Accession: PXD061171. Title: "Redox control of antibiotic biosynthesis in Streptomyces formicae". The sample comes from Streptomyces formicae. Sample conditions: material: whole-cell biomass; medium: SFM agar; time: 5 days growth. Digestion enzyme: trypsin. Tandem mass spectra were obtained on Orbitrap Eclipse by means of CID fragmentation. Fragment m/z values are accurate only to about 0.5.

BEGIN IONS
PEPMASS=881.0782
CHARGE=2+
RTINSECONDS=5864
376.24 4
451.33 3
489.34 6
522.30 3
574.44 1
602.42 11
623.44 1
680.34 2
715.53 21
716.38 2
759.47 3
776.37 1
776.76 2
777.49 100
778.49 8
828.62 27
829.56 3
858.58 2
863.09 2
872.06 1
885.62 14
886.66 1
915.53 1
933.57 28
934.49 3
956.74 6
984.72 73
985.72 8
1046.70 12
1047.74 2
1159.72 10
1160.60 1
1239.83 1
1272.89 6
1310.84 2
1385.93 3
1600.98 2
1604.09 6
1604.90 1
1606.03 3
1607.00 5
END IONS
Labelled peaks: 376.24 (b1) | 451.33 (y1) | 489.34 (b2) | 522.30 (y2) | 574.44 (a3) | 602.42 (b3) | 623.44 (y3) | 680.34 (y4) | 715.53 (b4) | 716.38 (b4 isotope) | 759.47 (y5-18) | 777.49 (y5) | 778.49 (y5 isotope) | 828.62 (b5) | 829.56 (b5 isotope) | 858.58 (y6-18) | 885.62 (b6) | 886.66 (b6 isotope) | 915.53 (y7-18) | 933.57 (y7) | 934.49 (y7 isotope) | 956.74 (a7) | 984.72 (b7) | 985.72 (b7 isotope) | 1046.70 (y8) | 1047.74 (y8 isotope) | 1159.72 (y9) | 1160.60 (y9 isotope) | 1239.83 (b10) | 1272.89 (y10) | 1310.84 (b11) | 1385.93 (y11)
Interpretation: (tmtpro)-ALLLLGVPGTAK(tmtpro)
Confidence: secure
Formula: C70[13C]14H147N15[15N]4O20 | Precursor mass error: -0.1 ppm | Intensity explained: 94% | Bond coverage: 11 of 11 | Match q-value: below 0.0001 | Order taken from the database: none